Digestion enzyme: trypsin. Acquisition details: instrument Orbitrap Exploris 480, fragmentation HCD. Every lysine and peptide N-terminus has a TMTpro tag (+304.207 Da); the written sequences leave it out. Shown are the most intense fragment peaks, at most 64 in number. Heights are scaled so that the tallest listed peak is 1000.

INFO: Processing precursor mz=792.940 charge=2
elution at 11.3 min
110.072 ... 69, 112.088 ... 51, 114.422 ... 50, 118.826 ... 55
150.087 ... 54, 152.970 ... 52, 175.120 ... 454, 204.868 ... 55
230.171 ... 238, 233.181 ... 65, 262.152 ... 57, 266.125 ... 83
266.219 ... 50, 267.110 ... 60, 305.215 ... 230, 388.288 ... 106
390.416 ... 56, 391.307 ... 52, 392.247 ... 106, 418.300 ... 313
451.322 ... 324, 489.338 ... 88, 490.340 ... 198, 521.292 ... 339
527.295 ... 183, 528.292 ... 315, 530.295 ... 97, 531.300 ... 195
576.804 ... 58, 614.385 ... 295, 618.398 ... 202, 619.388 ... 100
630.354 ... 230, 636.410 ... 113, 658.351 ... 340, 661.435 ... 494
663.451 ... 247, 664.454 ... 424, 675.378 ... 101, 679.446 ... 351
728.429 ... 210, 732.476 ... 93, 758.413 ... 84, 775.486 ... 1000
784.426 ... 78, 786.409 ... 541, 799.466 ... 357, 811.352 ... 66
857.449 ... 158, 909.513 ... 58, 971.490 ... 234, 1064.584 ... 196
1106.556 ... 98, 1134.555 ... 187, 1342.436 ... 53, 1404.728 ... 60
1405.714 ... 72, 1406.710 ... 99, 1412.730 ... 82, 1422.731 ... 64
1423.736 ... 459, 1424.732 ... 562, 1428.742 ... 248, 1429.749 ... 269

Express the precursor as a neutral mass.
1583.865 Da, the result of (m/z minus 1.00728) times 2.

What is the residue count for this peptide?
Residues: 8.

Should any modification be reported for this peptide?
Negative.

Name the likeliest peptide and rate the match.
1) SEHQANYK	99%

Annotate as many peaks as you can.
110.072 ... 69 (imm H), 112.088 ... 51 (?), 114.422 ... 50 (?), 118.826 ... 55 (?)
150.087 ... 54 (?), 152.970 ... 52 (?), 175.120 ... 454 (?), 204.868 ... 55 (?)
230.171 ... 238 (?), 233.181 ... 65 (?), 262.152 ... 57 (?), 266.125 ... 83 (?)
266.219 ... 50 (?), 267.110 ... 60 (?), 305.215 ... 230 (tag ion), 388.288 ... 106 (?)
390.416 ... 56 (?), 391.307 ... 52 (?), 392.247 ... 106 (b1+), 418.300 ... 313 (?)
451.322 ... 324 (y1+), 489.338 ... 88 (?), 490.340 ... 198 (?), 521.292 ... 339 (b2+)
527.295 ... 183 (?), 528.292 ... 315 (?), 530.295 ... 97 (?), 531.300 ... 195 (?)
576.804 ... 58 (?), 614.385 ... 295 (y2+), 618.398 ... 202 (?), 619.388 ... 100 (?)
630.354 ... 230 (a3+), 636.410 ... 113 (?), 658.351 ... 340 (b3+), 661.435 ... 494 (?)
663.451 ... 247 (?), 664.454 ... 424 (?), 675.378 ... 101 (?), 679.446 ... 351 (?)
728.429 ... 210 (y3+), 732.476 ... 93 (?), 758.413 ... 84 (a4+), 775.486 ... 1000 (?)
784.426 ... 78 (precursor-NH3++), 786.409 ... 541 (b4+), 799.466 ... 357 (y4+), 811.352 ... 66 (?)
857.449 ... 158 (b5+), 909.513 ... 58 (?), 971.490 ... 234 (b6+), 1064.584 ... 196 (y6+)
1106.556 ... 98 (a7+), 1134.555 ... 187 (b7+), 1342.436 ... 53 (?), 1404.728 ... 60 (?)
1405.714 ... 72 (?), 1406.710 ... 99 (?), 1412.730 ... 82 (?), 1422.731 ... 64 (?)
1423.736 ... 459 (?), 1424.732 ... 562 (?), 1428.742 ... 248 (?), 1429.749 ... 269 (?)